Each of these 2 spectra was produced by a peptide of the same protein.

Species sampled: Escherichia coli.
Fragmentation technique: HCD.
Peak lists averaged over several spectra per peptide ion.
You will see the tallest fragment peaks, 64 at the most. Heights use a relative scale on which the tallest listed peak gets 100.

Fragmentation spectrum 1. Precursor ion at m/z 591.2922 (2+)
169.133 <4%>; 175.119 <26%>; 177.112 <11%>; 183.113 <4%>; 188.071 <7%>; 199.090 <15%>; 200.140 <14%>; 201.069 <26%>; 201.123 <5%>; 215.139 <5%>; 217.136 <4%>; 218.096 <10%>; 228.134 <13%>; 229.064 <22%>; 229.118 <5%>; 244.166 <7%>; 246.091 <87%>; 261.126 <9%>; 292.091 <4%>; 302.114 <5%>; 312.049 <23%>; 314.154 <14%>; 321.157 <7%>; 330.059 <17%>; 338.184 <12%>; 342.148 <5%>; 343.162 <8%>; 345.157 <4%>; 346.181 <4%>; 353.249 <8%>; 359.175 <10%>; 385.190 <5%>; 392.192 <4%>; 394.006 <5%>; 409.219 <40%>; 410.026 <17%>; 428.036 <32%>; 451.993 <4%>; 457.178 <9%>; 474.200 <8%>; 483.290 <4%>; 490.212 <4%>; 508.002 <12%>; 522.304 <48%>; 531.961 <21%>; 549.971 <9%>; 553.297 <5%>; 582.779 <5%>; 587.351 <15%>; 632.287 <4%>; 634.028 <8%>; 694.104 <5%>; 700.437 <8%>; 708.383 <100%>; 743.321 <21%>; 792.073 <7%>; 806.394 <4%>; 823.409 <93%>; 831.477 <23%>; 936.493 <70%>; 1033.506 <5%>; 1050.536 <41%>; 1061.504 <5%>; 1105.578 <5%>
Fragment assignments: 175.119 is y1, 200.140 is int. NL-CO, 201.123 is int. LD-CO, 218.096 is a2, 228.134 is int. NL, 229.064 is b2-NH3, 229.118 is int. LD, 246.091 is b2, 302.114 is int. DW, 321.157 is y2-NH3, 338.184 is y2, 342.148 is b3-NH3, 343.162 is int. NLD, 346.181 is y5-NH3^2+, 359.175 is b3, 392.192 is y3-NH3, 409.219 is y3, 457.178 is b4-NH3, 474.200 is b4, 522.304 is y4, 582.779 is parent-NH3^2+, 708.383 is y5, 823.409 is y6, 936.493 is y7, 1033.506 is y8-NH3, 1050.536 is y8
Best hit: MNLDWLAYR (99%)

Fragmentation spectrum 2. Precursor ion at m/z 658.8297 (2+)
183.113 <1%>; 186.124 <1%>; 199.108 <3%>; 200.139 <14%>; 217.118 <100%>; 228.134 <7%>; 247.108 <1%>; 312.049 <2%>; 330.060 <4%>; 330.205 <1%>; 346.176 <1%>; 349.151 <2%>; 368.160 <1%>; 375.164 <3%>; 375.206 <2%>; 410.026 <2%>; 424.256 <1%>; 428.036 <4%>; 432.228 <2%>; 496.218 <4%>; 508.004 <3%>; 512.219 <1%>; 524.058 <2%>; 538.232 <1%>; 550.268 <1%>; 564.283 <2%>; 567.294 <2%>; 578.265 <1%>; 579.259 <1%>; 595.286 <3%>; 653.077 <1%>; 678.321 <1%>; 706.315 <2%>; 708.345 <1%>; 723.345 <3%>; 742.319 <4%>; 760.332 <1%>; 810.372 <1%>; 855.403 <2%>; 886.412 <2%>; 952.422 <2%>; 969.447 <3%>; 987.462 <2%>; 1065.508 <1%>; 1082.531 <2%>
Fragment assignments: 199.108 is y2-H2O, 200.139 is a2, 217.118 is y2, 228.134 is b2, 330.205 is y3, 349.151 is int. GYQ, 368.160 is int. FGY, 375.206 is b3, 432.228 is b4, 496.218 is int. FGYQ, 512.219 is int. GYQY, 567.294 is a5, 578.265 is b5-NH3, 595.286 is b5, 706.315 is b6-NH3, 723.345 is b6, 886.412 is b7, 969.447 is b8-H2O, 987.462 is b8, 1082.531 is b9-H2O
Best hit: NIFGYQYTIPT (99%)

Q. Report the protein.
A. Tryptophanase (tnaA, P0A853).

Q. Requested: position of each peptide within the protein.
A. NIFGYQYTIPT (89-99), MNLDWLAYR (326-334).

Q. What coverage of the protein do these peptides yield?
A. They account for 20 of the protein's 471 residues (4%).